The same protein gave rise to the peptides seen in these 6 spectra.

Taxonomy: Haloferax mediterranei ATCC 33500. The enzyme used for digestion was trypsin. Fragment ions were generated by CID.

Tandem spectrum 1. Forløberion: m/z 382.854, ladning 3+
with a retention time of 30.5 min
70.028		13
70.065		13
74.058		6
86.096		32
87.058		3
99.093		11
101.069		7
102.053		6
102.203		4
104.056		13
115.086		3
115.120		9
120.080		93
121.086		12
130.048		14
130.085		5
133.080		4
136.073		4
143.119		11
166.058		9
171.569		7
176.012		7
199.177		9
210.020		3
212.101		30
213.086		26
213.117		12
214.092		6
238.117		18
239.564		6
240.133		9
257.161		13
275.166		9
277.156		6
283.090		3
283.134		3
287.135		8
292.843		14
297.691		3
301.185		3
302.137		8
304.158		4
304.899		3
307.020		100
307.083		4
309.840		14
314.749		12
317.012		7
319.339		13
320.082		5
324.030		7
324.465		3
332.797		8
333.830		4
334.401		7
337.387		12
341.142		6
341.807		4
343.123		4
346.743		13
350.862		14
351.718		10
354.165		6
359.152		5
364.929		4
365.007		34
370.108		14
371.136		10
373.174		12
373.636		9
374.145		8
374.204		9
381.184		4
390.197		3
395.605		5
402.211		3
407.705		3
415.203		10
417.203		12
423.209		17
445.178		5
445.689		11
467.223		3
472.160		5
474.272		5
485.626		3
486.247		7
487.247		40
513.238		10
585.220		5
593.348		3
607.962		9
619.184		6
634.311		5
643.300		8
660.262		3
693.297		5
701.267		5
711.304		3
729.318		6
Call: ETAPNFPDQK [98%]
Ion assignments: 120.08 Imm-F; 487.25 y(4); 213.09 b(2)-H2O; 423.21 y(7)²⁺; 257.16 y(2)-H2O; 70.07 Imm-P; 373.17 y(3)-NH3; 513.24 b(5); 275.17 y(2); 302.14 b(3); 101.07 Imm-Q; 341.14 int PDQ; 102.05 a(1); 634.31 y(5); 130.09 y(1)-NH3; 381.18 b(4)-H2O; 390.20 y(3)

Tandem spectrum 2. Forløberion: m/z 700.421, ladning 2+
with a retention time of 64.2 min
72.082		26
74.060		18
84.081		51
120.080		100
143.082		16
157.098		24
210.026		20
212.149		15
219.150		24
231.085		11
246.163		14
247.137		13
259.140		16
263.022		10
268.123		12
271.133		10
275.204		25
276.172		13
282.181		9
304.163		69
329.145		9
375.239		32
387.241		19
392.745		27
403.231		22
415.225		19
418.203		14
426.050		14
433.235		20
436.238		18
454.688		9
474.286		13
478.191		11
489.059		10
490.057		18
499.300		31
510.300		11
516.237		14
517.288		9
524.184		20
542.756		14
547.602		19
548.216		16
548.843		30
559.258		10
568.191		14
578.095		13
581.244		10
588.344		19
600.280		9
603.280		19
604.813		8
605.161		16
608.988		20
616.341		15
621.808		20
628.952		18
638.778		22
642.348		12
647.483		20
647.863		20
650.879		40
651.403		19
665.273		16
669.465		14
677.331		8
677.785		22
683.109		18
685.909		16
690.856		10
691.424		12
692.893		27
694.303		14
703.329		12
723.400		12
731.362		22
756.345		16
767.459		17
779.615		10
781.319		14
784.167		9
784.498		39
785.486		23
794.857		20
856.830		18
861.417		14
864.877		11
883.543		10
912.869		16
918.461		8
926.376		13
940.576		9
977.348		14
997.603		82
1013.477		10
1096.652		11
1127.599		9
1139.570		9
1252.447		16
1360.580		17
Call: VGFVGGVDAPLIKK [99%]
Ion assignments: 120.08 Imm-F; 997.60 y(10); 304.16 b(3); 84.08 Imm-K-NH3; 650.88 y(13)²⁺; 784.50 y(7); 375.24 a(4); 499.30 y(10)²⁺; 548.84 y(11)²⁺; 392.75 y(7)²⁺; 72.08 Imm-V; 275.20 y(2); 157.10 b(2); 731.36 b(8); 403.23 b(4); 588.34 a(7); 767.46 y(7)-NH3; 616.34 b(7); 669.47 y(6); 276.17 a(3); 691.42 parent-H2O²⁺; 1096.65 y(11); 883.54 y(8); 329.15 int GGVD; 940.58 y(9); 282.18 int APL

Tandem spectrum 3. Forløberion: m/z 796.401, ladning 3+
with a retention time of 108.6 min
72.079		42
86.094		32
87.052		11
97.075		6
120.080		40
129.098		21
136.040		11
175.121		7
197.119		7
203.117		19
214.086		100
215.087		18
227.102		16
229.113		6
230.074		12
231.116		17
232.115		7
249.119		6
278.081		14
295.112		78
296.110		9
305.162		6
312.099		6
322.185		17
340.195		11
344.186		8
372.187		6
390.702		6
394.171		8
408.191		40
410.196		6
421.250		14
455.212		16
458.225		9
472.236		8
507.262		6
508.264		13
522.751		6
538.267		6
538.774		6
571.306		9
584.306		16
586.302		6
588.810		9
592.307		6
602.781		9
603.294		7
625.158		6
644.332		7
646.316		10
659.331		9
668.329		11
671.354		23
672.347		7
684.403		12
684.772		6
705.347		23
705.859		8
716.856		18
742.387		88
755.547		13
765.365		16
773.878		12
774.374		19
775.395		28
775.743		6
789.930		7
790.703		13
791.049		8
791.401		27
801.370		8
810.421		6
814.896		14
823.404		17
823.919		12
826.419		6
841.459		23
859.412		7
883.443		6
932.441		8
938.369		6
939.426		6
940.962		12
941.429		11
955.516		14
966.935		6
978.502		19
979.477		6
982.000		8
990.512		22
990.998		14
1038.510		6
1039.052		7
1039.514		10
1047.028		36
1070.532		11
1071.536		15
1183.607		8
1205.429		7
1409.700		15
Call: FM(+15.99)LVDDKLPELDNVASYVFR [99%]
Ion assignments: 742.39 y(6); 295.11 b(2); 72.08 Imm-V; 120.08 Imm-F; 408.19 b(3); 86.09 Imm-L/I; 705.35 y(12)²⁺; 841.46 y(7); 671.35 y(5); 990.51 y(17)²⁺; 774.37 b(13)²⁺ iso1; 978.50 b(8); 716.86 b(12)²⁺; 823.40 b(14)²⁺; 322.19 y(2); 227.10 int PE; 765.37 b(13)-NH3²⁺; 455.21 int PELD; 1409.70 y(12); 955.52 y(8); 421.25 y(3); 814.90 b(14)-NH3²⁺; 940.96 y(16)²⁺; 773.88 b(13)²⁺; 1070.53 y(9); 458.23 int VDDK; 659.33 b(11)²⁺; 982.00 y(17)-NH3²⁺; 1183.61 y(10); 472.24 int DDKL; 175.12 y(1); 883.44 y(15)²⁺; 592.31 y(10)²⁺; 507.26 b(4); 372.19 int NVAS; 305.16 y(2)-NH3

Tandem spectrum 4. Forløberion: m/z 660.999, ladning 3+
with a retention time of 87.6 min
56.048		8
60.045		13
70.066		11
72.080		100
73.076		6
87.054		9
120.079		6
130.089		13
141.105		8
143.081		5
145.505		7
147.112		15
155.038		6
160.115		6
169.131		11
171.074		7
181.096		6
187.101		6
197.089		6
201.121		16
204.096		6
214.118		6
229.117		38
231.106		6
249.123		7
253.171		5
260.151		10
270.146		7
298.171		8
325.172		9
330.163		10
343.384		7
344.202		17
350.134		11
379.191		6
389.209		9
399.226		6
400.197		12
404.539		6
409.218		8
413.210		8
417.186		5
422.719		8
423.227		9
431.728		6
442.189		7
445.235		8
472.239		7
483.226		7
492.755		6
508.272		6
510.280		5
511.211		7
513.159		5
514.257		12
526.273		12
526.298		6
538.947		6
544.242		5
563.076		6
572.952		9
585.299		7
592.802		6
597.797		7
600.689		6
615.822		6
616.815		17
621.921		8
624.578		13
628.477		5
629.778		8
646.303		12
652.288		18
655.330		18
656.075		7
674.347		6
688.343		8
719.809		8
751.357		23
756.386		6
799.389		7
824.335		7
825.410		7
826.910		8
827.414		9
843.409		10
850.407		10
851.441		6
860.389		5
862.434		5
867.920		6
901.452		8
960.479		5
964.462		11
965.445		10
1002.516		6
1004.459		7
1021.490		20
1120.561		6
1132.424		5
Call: VETPVFTSVGNVVNDEFK [99%]
Ion assignments: 72.08 Imm-V; 229.12 b(2); 751.36 y(6); 1021.49 y(9); 655.33 parent-NH3³⁺; 652.29 y(5); 201.12 a(2); 147.11 y(1); 130.09 y(1)-NH3; 60.05 Imm-S; 646.30 y(12)-NH3²⁺; 964.46 y(8); 70.07 Imm-P; 843.41 b(8)-H2O; 330.16 b(3); 423.23 y(3); 87.05 Imm-N; 1004.46 y(9)-NH3; 1120.56 y(10); 756.39 b(7)-H2O; 867.92 y(16)-H2O²⁺; 508.27 b(5)-H2O; 120.08 Imm-F

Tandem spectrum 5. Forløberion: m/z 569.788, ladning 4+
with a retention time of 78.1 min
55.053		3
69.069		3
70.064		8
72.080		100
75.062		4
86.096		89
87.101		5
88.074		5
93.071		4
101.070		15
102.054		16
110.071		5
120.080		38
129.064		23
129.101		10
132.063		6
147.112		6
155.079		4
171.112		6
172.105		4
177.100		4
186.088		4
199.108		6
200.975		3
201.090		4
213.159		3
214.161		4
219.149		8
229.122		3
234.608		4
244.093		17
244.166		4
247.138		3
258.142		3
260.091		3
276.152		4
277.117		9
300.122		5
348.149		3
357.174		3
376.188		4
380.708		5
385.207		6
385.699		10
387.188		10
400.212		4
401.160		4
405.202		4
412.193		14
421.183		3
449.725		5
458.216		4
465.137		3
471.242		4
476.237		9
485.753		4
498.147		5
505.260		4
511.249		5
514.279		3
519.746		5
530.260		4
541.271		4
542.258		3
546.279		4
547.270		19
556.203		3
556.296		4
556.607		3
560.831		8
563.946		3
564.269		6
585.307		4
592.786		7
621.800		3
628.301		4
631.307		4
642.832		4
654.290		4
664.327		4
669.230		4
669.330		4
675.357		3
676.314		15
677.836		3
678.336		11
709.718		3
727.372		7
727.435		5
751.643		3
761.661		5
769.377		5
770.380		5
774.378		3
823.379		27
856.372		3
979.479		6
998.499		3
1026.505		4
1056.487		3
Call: GADIVYHAAGATGLGVFEAAEEK [99%]
Ion assignments: 72.08 Imm-V; 86.10 Imm-L/I; 120.08 Imm-F; 823.38 y(7); 129.06 b(2); 547.27 y(5); 244.09 b(3); 102.05 Imm-E; 101.07 a(2); 676.31 y(6); 412.19 y(7)²⁺; 678.34 y(20)³⁺; 387.19 y(3)-H2O; 129.10 y(1)-H2O; 476.24 y(4); 277.12 int FE; 727.37 b(16)²⁺; 592.79 b(13)²⁺; 147.11 y(1); 171.11 int GL; 979.48 y(9); 564.27 b(12)²⁺; 87.10 Imm-L/I iso1; 449.73 b(9)²⁺; 110.07 Imm-H; 458.22 y(4)-H2O; 405.20 y(3); 376.19 int VFE; 276.15 y(2); 1026.51 b(11); 1056.49 b(22)-H2O²⁺; 998.50 a(11); 677.84 b(15)²⁺; 357.17 b(4); 213.16 int IV; 258.14 y(2)-H2O

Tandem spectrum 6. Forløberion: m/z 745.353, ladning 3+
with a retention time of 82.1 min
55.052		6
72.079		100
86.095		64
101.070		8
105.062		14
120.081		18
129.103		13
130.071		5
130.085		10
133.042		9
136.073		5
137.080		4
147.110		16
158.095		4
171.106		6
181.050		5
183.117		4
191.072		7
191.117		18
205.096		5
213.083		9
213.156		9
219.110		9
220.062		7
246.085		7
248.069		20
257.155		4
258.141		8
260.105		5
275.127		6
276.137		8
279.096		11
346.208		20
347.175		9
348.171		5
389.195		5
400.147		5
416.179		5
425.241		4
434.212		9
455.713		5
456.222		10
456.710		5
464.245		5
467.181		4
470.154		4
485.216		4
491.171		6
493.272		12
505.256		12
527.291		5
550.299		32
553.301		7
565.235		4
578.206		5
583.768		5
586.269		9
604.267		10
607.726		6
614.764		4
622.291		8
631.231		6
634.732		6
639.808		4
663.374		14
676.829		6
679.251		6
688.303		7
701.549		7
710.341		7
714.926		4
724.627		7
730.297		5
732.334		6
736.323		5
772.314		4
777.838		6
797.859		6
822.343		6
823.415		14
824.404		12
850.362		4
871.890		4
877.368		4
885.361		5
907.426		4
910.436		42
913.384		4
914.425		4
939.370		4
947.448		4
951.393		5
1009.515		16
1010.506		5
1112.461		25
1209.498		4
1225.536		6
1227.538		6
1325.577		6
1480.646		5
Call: FAQSTSPDYDLVSC(+57.02)IGFAQK [99%]
Ion assignments: 72.08 Imm-V; 86.10 Imm-L/I; 910.44 y(8); 550.30 y(5); 1112.46 b(10); 248.07 int SC(+57.02); 346.21 y(3); 120.08 Imm-F; 191.12 a(2); 147.11 y(1); 1009.52 y(9); 663.37 y(6); 823.42 y(7); 129.10 y(1)-H2O; 505.26 y(9)²⁺; 493.27 y(4); 279.10 int DY; 130.09 y(1)-NH3; 604.27 b(6)-H2O; 219.11 b(2); 347.18 b(3); 133.04 Imm-C(cam); 434.21 b(4); 622.29 b(6); 258.14 y(2)-NH3; 101.07 Imm-Q; 1225.54 b(11); 136.07 Imm-Y; 205.10 int GF

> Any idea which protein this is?
ABC transporter (HFX_1477, I3R4M5).

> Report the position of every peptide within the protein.
FAQSTSPDYDLVSCIGFAQK (109-128), ETAPNFPDQK (133-142), FMLVDDKLPELDNVASYVFR (143-162), VGFVGGVDAPLIKK (196-209), GADIVYHAAGATGLGVFEAAEEK (252-274), VETPVFTSVGNVVNDEFK (304-321).

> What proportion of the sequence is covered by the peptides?
105 of 374 residues, which is 28%.